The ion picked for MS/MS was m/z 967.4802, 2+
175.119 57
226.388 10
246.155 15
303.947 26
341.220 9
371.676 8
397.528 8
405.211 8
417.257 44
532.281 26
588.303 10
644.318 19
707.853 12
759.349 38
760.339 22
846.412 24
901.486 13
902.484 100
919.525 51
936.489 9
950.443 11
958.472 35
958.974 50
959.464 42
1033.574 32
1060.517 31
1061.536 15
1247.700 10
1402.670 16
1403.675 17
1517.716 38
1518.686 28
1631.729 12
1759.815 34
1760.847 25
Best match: IEQGWTYGPVRDDNKR
Estimated confidence: fairly confident
Modifications: none
Calculated mass: 1932.9442 Da
Matched intensity: 56%
Bond coverage: 7 of 15
Protein match: Ryanodine receptor 1 (Ryr1, E9PZQ0)
Protein positions: 888-903
Species: Mus musculus
Peak identities:
- y1, 175.119
- y3, 417.257
- y4, 532.281
- b11²⁺, 644.318
- b13²⁺, 759.349
- y14²⁺, 846.412
- y7, 902.484
- prec-H2O²⁺, 958.472
- prec-NH3²⁺, 958.974
- b12, 1402.670
- b12+i, 1403.675
- b13, 1517.716
- b14, 1631.729
- b15, 1759.815

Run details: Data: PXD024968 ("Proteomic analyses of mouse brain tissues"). Source organism: Mus musculus. The protease here was trypsin. Acquisition: HCD on Q Exactive HF.